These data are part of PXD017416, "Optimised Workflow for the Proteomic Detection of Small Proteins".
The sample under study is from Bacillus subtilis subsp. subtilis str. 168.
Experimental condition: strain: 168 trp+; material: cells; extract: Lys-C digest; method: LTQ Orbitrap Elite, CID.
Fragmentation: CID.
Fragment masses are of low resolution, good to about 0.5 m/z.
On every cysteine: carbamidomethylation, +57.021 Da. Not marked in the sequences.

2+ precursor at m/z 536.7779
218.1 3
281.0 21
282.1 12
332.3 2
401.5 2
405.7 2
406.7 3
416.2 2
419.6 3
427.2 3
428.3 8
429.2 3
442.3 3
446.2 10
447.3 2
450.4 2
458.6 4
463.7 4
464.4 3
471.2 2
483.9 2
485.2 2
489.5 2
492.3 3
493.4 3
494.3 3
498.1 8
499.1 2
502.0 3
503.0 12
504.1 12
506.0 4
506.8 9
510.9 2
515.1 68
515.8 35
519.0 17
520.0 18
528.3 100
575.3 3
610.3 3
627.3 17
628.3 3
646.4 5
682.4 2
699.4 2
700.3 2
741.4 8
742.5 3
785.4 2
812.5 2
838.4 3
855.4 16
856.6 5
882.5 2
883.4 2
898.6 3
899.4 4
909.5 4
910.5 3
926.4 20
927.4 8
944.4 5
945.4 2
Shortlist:
  (carb)-LNRAENNAK (confidence 85%)
Mods: carbamylation on the N-terminus; Theoretical neutral mass: 1071.5421 Da; Error: -0.8 ppm; Protein match: ATP synthase gamma chain (atpG, P37810); Position in protein: 32-40; Protein's organism: Bacillus subtilis; Residues whose order the peaks leave open: L1-R3
Annotation:
218.1 y2 +AK
332.3 y3 +N
446.2 y4 +N
575.3 y5 +E
646.4 y6 +A
427.2 b3 +(carb)-LNR
627.3 b5 +AE
741.4 b6 +N
855.4 b7 +N
926.4 b8 +A
899.4 y8-NH3
610.3 b5-NH3
838.4 b7-NH3
909.5 b8-NH3
428.3 y4-H2O or b7(2+)
447.3 y4 13C
742.5 b6 13C
856.6 b7 13C
910.5 b8-NH3 13C
927.4 b8 13C